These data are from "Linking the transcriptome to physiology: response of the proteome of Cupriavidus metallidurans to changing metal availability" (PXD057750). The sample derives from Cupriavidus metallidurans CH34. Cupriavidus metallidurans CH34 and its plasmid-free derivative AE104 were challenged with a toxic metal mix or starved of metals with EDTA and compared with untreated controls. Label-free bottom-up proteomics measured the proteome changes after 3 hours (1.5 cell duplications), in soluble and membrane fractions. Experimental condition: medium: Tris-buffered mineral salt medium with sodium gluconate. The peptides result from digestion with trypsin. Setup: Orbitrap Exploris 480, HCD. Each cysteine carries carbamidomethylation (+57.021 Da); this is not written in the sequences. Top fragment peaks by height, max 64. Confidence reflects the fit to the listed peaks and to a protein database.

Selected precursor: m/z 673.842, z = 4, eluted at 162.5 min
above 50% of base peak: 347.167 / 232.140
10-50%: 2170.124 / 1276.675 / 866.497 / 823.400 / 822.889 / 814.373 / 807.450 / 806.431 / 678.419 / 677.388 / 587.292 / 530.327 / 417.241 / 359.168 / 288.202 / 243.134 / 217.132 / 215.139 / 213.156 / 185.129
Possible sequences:
1) KGAVCAYLETWHLDIEEFLELR 90%
PTMs: only the fixed ones | Calculated monoisotopic mass: 2691.3367 Da | Bond coverage: 8 of 21 | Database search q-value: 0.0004 | Protein: Ribonucleoside-diphosphate reductase (nrdA, Q1LIR6) | Residues: 450-471 | Taxon: Cupriavidus metallidurans | Neutral mass: 2691.339 Da | Order taken from the database: K1-A6, Y7-H12, L13-D14, I15-E16, L21-R22
Labelled peaks:
* 288.202 = y2
* 417.241 = y3
* 530.327 = y4
* 806.431 = y6
* 822.889 = b14(2+)
* 587.292 = b6
* 677.388 = y5
* 814.373 = b14-17(2+)
* 243.134 = internal LE
* 1276.675 = y10
* 215.139 = internal LE-28